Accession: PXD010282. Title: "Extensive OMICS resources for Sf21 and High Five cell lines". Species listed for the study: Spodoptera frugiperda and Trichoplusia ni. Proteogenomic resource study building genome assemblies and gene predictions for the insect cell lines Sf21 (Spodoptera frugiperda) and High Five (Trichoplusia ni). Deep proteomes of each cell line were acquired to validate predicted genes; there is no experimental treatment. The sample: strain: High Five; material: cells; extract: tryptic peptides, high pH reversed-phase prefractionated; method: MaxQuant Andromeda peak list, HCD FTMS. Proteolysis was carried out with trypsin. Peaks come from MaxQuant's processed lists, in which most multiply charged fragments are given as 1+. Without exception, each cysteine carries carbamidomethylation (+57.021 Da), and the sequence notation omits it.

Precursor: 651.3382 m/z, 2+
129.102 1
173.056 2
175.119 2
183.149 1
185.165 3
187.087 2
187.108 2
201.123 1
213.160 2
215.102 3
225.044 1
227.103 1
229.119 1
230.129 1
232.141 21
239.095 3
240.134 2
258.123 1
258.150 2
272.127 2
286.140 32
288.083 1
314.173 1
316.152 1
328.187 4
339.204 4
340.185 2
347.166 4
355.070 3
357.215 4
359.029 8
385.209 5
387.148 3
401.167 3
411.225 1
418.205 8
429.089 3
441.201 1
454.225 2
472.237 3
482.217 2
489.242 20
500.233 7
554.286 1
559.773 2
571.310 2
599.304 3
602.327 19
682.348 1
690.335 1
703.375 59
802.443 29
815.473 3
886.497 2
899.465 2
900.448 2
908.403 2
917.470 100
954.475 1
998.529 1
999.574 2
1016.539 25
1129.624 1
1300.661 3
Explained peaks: 175.12 [y_1]; 232.14 [y_2]; 347.17 [y_3]; 418.21 [y_4]; 489.24 [y_5]; 602.33 [y_6]; 703.38 [y_7]; 802.44 [y_8]; 917.47 [y_9]; 1016.54 [y_10]; 1129.62 [y_11]; 173.06 [b_2]; 286.14 [b_3]; 385.21 [b_4]; 500.23 [b_5]; 599.30 [b_6]; 899.47 [y_9-18]; 900.45 [y_9-17]; 998.53 [y_10-18]; 682.35 [b_7-18]; 357.22 [a_4]; 472.24 [a_5]; 571.31 [a_6]; 185.17 [int LV-28]; 187.11 [int VD-28]; 201.12 [int VT]; 213.16 [int LV]; 215.10 [int VD]; 229.12 [int DL]; 314.17 [int VDV]; 316.15 [int DVT]; 328.19 [int DLV]
Shortlist:
- GDLVDVTLAADGR, very high
Modified residues: none; Chemical formula: C54H92N16O21; Calculated mass: 1300.6623 Da; Mass error: -0.3 ppm; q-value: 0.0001; Source protein: Protein tramtrack, beta isoform-like isoform X9 (LOC113508048, A0A7E5X0X9); Position in protein: 29-41; Residues the ladder does not order: G1-D2